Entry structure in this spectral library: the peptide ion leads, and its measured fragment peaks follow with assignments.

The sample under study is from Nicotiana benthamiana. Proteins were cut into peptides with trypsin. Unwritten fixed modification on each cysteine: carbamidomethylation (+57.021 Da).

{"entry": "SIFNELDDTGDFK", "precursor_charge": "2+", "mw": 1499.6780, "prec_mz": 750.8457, "mzs": [238.115, 245.087, 245.134, 277.113, 295.175, 300.168, 336.152, 374.136, 392.151, 403.199, 430.189, 458.228, 463.228, 466.230, 470.195, 470.212, 485.293, 491.222, 522.244, 526.255, 541.253, 546.252, 556.589, 567.278, 568.271, 568.298, 574.230, 575.256, 592.277, 594.780, 599.237, 609.619, 642.263, 643.284, 650.785, 682.312, 710.336, 714.419, 716.275, 719.831, 736.321, 767.347, 797.329, 811.932, 849.407, 892.352, 910.419, 911.395, 912.436, 929.549, 945.505, 984.513, 1007.406, 1021.451, 1039.445, 1039.471, 1123.575, 1130.613, 1153.509, 1283.538, 1300.553, 1300.594, 1301.579, 1501.693], "intensities": [203, 238, 238, 257, 224, 281, 262, 146, 257, 170, 146, 295, 132, 505, 189, 170, 179, 170, 144, 153, 236, 297, 205, 347, 309, 151, 141, 234, 200, 146, 238, 141, 184, 226, 443, 141, 139, 193, 132, 420, 151, 158, 1000, 156, 146, 139, 854, 262, 215, 210, 179, 234, 198, 139, 248, 224, 153, 141, 639, 156, 193, 165, 290, 861], "ion": ["", "", "", "", "", "", "", "", "", "", "", "", "", "y4", "", "", "", "", "", "", "", "", "", "y5", "", "", "", "", "", "", "", "", "y11-NH3^2", "", "y11^2", "y6", "", "", "", "", "", "", "y7", "", "", "", "y8", "", "", "", "", "", "", "y9-H2O", "y9", "", "", "", "y10", "y11-NH3", "y11", "", "", ""]}
Certainty: almost certain